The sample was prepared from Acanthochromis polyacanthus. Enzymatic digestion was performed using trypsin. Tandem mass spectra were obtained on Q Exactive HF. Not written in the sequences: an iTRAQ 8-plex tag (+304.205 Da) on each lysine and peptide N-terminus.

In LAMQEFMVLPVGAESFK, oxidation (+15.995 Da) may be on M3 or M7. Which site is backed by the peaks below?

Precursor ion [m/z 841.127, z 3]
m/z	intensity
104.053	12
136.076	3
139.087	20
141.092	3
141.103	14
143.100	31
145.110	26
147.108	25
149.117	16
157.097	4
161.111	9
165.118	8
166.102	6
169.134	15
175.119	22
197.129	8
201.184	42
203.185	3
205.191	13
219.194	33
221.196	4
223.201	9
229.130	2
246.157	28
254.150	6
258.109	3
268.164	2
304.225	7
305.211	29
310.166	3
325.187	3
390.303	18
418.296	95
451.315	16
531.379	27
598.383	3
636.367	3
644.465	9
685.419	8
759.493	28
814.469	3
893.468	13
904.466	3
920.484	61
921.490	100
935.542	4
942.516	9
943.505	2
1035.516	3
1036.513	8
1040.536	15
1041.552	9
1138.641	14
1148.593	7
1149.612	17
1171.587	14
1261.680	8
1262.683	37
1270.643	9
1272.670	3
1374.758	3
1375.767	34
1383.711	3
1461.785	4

The location is M3: LAM[+15.9949]QEFMVLPVGAESFK. M3 accounts for b3 at 636.367, b5 at 893.468 and b6 at 1040.536, which M7 cannot do.

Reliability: confident, 99%
Assignments:
104.053: immonium M
254.150: PVG internal
258.109: GAE internal
305.211: cleaved tag
325.187: PVGA internal
390.303: a1
418.296: b1
451.315: y1
598.383: y2
636.367: b3
685.419: y3
814.469: y4
893.468: b5
942.516: y6
943.505: y14^2
1040.536: b6
1138.641: y8
1171.587: b7
1270.643: b8
1383.711: b9